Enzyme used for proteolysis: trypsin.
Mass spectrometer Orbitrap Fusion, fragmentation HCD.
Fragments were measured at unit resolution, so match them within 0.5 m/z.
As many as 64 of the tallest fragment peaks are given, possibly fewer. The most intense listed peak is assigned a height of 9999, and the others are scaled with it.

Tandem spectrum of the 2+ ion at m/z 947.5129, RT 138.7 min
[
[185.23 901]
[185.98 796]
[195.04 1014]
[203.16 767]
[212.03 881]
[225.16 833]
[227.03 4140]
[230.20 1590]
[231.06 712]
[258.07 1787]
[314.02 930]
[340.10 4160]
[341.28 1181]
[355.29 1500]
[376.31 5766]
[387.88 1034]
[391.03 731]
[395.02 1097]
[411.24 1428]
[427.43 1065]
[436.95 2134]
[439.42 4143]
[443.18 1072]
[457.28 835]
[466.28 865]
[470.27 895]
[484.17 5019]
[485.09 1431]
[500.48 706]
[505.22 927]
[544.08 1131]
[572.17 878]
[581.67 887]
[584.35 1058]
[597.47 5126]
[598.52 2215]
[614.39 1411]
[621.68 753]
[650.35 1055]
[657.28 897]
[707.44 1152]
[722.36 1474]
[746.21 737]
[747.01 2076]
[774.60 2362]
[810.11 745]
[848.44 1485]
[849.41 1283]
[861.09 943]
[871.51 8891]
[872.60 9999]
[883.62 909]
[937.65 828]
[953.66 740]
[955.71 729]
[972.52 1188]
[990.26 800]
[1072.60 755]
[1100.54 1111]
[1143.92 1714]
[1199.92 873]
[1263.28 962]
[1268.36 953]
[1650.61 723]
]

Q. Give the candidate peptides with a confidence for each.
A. [+42.0106]-AGSPELVVLDPPWDK[+229.1629] (prob. 0.99)

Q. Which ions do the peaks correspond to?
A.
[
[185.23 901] ?
[185.98 796] ?
[195.04 1014] ?
[203.16 767] ?
[212.03 881] ?
[225.16 833] ?
[227.03 4140] ?
[230.20 1590] a3
[231.06 712] ?
[258.07 1787] b3
[314.02 930] ?
[340.10 4160] ?
[341.28 1181] ?
[355.29 1500] b4
[376.31 5766] y1
[387.88 1034] ?
[391.03 731] ?
[395.02 1097] ?
[411.24 1428] ?
[427.43 1065] ?
[436.95 2134] ?
[439.42 4143] ?
[443.18 1072] ?
[457.28 835] ?
[466.28 865] b5-H2O
[470.27 895] ?
[484.17 5019] b5
[485.09 1431] b5+i
[500.48 706] ?
[505.22 927] ?
[544.08 1131] ?
[572.17 878] ?
[581.67 887] ?
[584.35 1058] ?
[597.47 5126] b6
[598.52 2215] b6+i
[614.39 1411] ?
[621.68 753] ?
[650.35 1055] ?
[657.28 897] ?
[707.44 1152] ?
[722.36 1474] ?
[746.21 737] ?
[747.01 2076] ?
[774.60 2362] y4
[810.11 745] y12-H2O²⁺
[848.44 1485] ?
[849.41 1283] ?
[861.09 943] ?
[871.51 8891] y5
[872.60 9999] ?
[883.62 909] ?
[937.65 828] ?
[953.66 740] ?
[955.71 729] ?
[972.52 1188] ?
[990.26 800] ?
[1072.60 755] ?
[1100.54 1111] ?
[1143.92 1714] ?
[1199.92 873] ?
[1263.28 962] ?
[1268.36 953] ?
[1650.61 723] ?
]